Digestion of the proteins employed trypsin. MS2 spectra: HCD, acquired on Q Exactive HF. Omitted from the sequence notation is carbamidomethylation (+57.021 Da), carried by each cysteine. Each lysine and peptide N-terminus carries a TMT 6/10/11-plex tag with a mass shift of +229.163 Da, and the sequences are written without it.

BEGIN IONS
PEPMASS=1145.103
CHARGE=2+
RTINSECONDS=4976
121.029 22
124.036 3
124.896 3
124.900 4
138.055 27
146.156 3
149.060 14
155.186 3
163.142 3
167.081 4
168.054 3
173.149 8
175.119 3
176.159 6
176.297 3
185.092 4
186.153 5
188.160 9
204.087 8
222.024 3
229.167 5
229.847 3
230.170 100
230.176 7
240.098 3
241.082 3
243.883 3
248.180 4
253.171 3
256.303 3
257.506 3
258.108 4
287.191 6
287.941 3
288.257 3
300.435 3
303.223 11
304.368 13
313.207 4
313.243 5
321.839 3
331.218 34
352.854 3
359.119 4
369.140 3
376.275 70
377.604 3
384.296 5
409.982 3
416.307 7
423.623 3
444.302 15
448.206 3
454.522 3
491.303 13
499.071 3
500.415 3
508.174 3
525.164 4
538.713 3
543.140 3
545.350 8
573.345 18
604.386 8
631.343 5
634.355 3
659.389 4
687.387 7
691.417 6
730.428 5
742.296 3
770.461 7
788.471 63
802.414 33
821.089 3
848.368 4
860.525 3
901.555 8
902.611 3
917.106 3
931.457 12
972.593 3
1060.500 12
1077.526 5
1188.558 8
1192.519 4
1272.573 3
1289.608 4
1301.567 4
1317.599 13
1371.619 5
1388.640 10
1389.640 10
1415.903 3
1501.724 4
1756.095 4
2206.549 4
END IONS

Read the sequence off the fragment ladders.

A precursor at m/z 1145.103 with charge 2+ means a neutral mass of 2288.191 Da.

y-ion ladder, read starting at the C-terminus, from H2O plus a proton (19.018):
y1 376.275: +357.257 = K(+229.16)
y2 491.303: +115.028 = D
y3 604.386: +113.083 = L/I
y4 691.417: +87.031 = S
y5 788.471: +97.054 = P
y6 901.555: +113.084 = L/I
y7 972.593: +71.038 = A
MH+ - last y ion: 1316.61 = a gap, not read here

b ladder (N-terminus first), start = proton (1.007):
b1 331.218: +330.211 = T with the terminal +229.16
b2 444.302: +113.084 = L/I
b3 573.345: +129.043 = E
b4 687.387: +114.042 = N
b5 802.414: +115.027 = D
b6 931.457: +129.043 = E
b7 1060.500: +129.043 = E
b8 1188.558: +128.058 = Q
b9 1317.599: +129.041 = E
b10 1388.640: +71.041 = A
b11 1501.724: +113.084 = L/I

The sequence assigned to this spectrum is TLENDEEQEALPSLDK, and its computed mass is 2288.179 Da. The ladders do not distinguish L from I.

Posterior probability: 99%
Peaks accounted for: 167.08 int. PS-H2O, 185.09 int. PS, 230.17 tag ion, 240.10 int. EQ-H2O, 258.11 int. EQ, 303.22 a1, 331.22 b1, 359.12 int. END, 376.28 y1, 416.31 a2, 444.30 b2, 491.30 y2, 545.35 a3, 573.35 b3, 604.39 y3, 659.39 a4, 687.39 b4, 691.42 y4, 770.46 y5-H2O, 788.47 y5, 802.41 b5, 901.56 y6, 931.46 b6, 972.59 y7, 1060.50 b7, 1188.56 b8, 1289.61 a9, 1317.60 b9, 1371.62 b10-NH3, 1388.64 b10, 1389.64 b10 isotope, 1501.72 b11